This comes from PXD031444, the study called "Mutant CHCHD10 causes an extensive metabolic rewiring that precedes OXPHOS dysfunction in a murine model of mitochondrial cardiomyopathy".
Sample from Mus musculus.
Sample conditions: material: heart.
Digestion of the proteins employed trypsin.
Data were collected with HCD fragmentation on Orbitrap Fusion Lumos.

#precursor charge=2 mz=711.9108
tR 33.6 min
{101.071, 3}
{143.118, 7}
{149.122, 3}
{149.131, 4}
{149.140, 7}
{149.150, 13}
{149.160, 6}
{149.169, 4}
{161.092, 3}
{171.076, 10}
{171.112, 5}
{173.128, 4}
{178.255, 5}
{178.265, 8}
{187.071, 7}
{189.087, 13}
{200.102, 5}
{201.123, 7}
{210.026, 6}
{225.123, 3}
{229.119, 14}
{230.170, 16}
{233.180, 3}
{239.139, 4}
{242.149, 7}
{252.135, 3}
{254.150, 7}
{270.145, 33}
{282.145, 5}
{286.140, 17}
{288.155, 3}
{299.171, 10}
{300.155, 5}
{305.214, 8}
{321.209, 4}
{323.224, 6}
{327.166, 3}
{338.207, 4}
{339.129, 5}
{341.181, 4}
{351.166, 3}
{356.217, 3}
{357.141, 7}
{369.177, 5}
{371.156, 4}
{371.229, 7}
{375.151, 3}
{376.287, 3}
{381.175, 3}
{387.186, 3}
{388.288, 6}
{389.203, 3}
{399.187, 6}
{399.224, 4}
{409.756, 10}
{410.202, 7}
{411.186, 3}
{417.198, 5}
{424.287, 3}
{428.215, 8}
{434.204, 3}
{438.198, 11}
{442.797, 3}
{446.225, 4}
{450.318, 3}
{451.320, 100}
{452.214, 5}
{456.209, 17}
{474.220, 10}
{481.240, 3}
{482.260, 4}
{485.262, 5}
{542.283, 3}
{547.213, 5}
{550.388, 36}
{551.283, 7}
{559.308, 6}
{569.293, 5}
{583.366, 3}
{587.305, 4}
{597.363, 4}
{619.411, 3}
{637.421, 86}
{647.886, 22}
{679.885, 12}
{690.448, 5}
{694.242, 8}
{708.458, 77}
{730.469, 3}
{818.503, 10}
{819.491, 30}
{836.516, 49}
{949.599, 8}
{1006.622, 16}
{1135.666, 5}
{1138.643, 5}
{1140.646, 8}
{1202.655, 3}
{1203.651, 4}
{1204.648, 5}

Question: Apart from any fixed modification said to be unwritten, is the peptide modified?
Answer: Yes. Present: a TMTpro tag on K11.

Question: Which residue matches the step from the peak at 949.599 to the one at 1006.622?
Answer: The gap comes to 57.023. The residue that fits is glycine (G), residue mass 57.021.

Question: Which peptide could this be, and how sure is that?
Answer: STVEGIQASVK(tmtpro)
Confidence: 0.99
Next best: nothing close

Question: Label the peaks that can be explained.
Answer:
imm Q: 101.071
int. GI-CO: 143.118
a2: 161.092
b2-H2O: 171.076
int. GI: 171.112
int. TV-CO: 173.128
int. EG: 187.071
b2: 189.087
int. QA: 200.102
int. TV: 201.123
int. VE: 229.119
int. IQ: 242.149
b3-H2O: 270.145
int. EGI-H2O: 282.145
int. VEG: 286.140
b3: 288.155
int. GIQ: 299.171
int. EGI: 300.155
tag ion: 305.214
int. TVEG: 387.186
a4: 389.203
b4-H2O: 399.187
int. VEGI: 399.224
y5-H2O^2+: 409.756
b4: 417.198
int. EGIQ: 428.215
a5: 446.225
y1: 451.320
b5-H2O: 456.209
b5: 474.220
y2: 550.388
a6: 559.308
b6-H2O: 569.293
b6: 587.305
y3-H2O: 619.411
y3: 637.421
y4-H2O: 690.448
y4: 708.458
y5-H2O: 818.503
y5-NH3: 819.491
y5: 836.516
y6: 949.599
y7: 1006.622
y8: 1135.666

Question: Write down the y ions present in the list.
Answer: y1, y2, y3, y4, y5, y6, y7 and y8.